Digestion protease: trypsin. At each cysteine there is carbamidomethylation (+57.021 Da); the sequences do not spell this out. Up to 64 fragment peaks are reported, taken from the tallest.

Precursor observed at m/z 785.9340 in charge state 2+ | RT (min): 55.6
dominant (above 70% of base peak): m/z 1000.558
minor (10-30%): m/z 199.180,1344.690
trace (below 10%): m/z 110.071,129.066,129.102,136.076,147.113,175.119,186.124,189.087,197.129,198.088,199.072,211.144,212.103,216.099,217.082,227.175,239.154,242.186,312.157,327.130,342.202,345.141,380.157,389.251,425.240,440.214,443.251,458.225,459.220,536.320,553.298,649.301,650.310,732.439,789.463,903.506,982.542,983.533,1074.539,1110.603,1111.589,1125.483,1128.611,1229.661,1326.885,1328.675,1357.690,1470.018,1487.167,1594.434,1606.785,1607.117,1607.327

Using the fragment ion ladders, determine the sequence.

With a charge of 2+, the precursor at m/z 785.9340 amounts to 1569.853 Da as a neutral molecule.

Take water plus a proton (19.018) as the start and read the y series from the C-terminus:
y1 175.119: +156.101 = R
y3 389.251: +214.132 = tentatively L/I + T, order unknown
y4 536.320: +147.069 = F
y6 732.439: +196.119 = tentatively P + V, order unknown
y7 789.463: +57.024 = G
y8 903.506: +114.043 = N
y9 1000.558: +97.052 = P
y10 1128.611: +128.053 = Q
y11 1229.661: +101.050 = T
y12 1344.690: +115.029 = D
Between the last y ion and the whole peptide (MH+): 226.17 = perhaps L/I + L/I

b series (read from the N-terminus; start 1.007, a proton):
b2 227.175: +226.168 = perhaps L/I + L/I
b3 342.202: +115.027 = D
b4 443.251: +101.049 = T

From these steps alone: (226.168 Da)DTQPNG(196.119 Da)F(214.132 Da)R.

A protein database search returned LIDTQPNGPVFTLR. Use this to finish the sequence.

The gap of 226.168 is LI, calculated 226.168.
The gap of 196.119 is PV, calculated 196.121.
The gap of 214.132 is TL, calculated 214.132.
The whole peptide comes to 1569.851 Da, against 1569.853 measured.

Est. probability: 99%
Interpreted peaks:
- y1, 175.119
- internal DT-CO, 189.087
- internal PV, 197.129
- internal DT-H2O, 199.072
- a2, 199.180
- internal PN, 212.103
- internal DT, 217.082
- b2, 227.175
- internal DTQ-H2O, 327.130
- b3, 342.202
- internal DTQ, 345.141
- y3, 389.251
- b4-H2O, 425.240
- b4, 443.251
- internal IDTQ, 458.225
- y4, 536.320
- b5-H2O, 553.298
- y6, 732.439
- y7, 789.463
- y8, 903.506
- y9-H2O, 982.542
- y9-NH3, 983.533
- y9, 1000.558
- y10-H2O, 1110.603
- y10-NH3, 1111.589
- y10, 1128.611
- y11, 1229.661
- y12, 1344.690